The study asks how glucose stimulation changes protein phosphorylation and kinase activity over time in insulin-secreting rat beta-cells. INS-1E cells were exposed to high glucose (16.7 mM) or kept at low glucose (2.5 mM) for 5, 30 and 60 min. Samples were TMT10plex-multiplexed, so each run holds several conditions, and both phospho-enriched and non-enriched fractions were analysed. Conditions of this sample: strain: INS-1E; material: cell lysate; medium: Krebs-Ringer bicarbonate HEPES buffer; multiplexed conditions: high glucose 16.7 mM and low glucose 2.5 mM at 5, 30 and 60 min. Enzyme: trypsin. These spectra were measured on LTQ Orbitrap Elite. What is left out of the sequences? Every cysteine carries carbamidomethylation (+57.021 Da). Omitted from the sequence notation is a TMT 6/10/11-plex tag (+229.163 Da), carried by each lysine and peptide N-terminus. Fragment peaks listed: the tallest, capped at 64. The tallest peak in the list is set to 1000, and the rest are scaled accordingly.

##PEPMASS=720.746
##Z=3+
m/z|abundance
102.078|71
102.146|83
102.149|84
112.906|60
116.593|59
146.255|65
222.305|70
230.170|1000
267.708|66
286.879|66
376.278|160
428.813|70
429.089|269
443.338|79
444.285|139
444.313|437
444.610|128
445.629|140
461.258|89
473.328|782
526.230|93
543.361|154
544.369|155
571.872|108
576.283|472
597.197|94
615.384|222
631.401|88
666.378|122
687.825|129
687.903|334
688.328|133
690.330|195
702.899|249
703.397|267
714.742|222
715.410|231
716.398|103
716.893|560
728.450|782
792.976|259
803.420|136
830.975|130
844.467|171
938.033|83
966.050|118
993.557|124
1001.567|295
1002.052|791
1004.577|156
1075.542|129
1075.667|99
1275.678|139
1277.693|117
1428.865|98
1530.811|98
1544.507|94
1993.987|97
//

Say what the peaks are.
230.170 [whole tag] | 376.278 [y1] | 461.258 [b3] | 473.328 [y2] | 543.361 [y6²⁺] | 544.369 [y3] | 571.872 [y7²⁺] | 576.283 [b4] | 615.384 [y8²⁺] | 631.401 [y4] | 690.330 [b6] | 714.742 [parent-H2O³⁺] | 716.893 [b11²⁺] | 728.450 [y5] | 792.976 [y12²⁺] | 803.420 [b7] | 844.467 [b14²⁺] | 1075.542 [b10]

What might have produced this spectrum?
GSSDGGLQSGKPSAPK
Match probability: 99%

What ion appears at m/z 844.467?
The peak at m/z 844.467 is the ion b14²⁺, which here means the first 14 residues (GSSDGGLQSGKPSA), charge 2+.

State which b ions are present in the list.
b3, b4, b6, b7, b10, b11 and b14.

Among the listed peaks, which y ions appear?
y1, y2, y3, y4, y5, y6, y7, y8 and y12.

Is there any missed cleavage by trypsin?
There are none.